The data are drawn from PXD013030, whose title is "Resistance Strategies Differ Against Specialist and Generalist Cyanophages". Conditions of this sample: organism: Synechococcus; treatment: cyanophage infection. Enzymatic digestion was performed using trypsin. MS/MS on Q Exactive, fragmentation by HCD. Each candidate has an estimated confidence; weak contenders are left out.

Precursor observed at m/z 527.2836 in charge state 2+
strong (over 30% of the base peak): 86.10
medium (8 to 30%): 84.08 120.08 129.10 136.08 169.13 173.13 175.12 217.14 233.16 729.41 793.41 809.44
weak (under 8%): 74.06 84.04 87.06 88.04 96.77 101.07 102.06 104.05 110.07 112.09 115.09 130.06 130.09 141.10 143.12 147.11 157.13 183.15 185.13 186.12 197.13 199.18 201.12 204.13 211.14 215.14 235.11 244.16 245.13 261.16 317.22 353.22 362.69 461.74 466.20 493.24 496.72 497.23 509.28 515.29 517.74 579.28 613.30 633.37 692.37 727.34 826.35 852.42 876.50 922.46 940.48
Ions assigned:
147.11 y1 +K
579.28 y5
692.37 y6 +I
793.41 y7 +T
940.48 y8 +F
261.16 b2 +IF
129.10 y1-H2O
130.09 y1-NH3
729.41 y7-CH4SO
922.46 y8-H2O
461.74 y8-H2O²⁺
233.16 a2
197.13 internal-TI-H2O
215.14 internal-TI
74.06 imm. T
84.08 imm. K-NH3
86.10 imm. L/I
88.04 imm. D
104.05 imm. M
120.08 imm. F
Best candidate: IFTILM(ox)GDK
Est. probability: 98%
Modified residues: oxidation on M6 | Molecular formula: C48H80N10O14S | Theoretical neutral mass: 1052.5576 Da | Precursor mass error: -4.7 ppm | Explained intensity: 56% | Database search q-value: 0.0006 | Precursor neutral mass: 1052.553 Da